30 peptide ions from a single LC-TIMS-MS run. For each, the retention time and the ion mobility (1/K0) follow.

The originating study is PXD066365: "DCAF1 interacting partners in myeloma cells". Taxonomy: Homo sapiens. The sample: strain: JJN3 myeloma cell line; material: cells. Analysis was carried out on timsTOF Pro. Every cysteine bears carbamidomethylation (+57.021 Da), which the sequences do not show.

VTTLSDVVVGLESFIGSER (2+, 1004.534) RT 116.7 min; 1/K0 = 1.159
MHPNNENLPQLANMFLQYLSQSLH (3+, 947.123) RT 118.7 min; 1/K0 = 1.051
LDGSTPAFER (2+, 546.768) RT 46.6 min; 1/K0 = 0.841
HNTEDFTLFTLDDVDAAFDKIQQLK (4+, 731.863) RT 110.6 min; 1/K0 = 0.952
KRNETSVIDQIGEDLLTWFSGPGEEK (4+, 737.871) RT 115.5 min; 1/K0 = 0.966
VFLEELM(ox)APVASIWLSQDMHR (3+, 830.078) RT 108.4 min; 1/K0 = 1.083
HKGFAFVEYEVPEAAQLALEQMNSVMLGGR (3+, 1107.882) RT 113.7 min; 1/K0 = 1.138
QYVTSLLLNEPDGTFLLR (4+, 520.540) RT 79.1 min; 1/K0 = 0.868
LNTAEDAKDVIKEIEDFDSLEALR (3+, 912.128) RT 109.1 min; 1/K0 = 1.020
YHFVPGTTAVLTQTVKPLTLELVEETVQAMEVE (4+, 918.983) RT 117.8 min; 1/K0 = 1.126
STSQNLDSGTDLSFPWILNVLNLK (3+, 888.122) RT 118.5 min; 1/K0 = 1.097
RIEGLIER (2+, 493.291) RT 41.5 min; 1/K0 = 0.832
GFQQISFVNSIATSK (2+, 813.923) RT 88.1 min; 1/K0 = 1.020
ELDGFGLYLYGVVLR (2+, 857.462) RT 112.3 min; 1/K0 = 1.093
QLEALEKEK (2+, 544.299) RT 32.8 min; 1/K0 = 0.873
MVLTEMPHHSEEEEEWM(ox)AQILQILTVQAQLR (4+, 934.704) RT 114.0 min; 1/K0 = 1.074
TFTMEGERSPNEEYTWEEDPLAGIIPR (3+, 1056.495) RT 104.6 min; 1/K0 = 1.023
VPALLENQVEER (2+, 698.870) RT 65.4 min; 1/K0 = 0.991
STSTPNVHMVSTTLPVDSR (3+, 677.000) RT 66.9 min; 1/K0 = 0.854
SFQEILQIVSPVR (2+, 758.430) RT 104.1 min; 1/K0 = 1.001
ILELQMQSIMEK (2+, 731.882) RT 90.5 min; 1/K0 = 1.011
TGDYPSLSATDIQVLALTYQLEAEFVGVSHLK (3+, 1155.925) RT 118.8 min; 1/K0 = 1.281
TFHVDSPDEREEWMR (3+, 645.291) RT 63.5 min; 1/K0 = 0.829
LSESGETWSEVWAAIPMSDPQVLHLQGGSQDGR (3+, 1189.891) RT 108.2 min; 1/K0 = 1.099
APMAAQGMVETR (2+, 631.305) RT 46.7 min; 1/K0 = 0.910
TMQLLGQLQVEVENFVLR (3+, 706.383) RT 117.7 min; 1/K0 = 0.939
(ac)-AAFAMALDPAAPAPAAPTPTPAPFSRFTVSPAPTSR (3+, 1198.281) RT 111.8 min; 1/K0 = 1.266
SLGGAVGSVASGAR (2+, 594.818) RT 50.7 min; 1/K0 = 0.859
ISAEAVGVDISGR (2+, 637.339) RT 65.6 min; 1/K0 = 0.911
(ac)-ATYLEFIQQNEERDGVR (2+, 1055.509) RT 100.0 min; 1/K0 = 1.247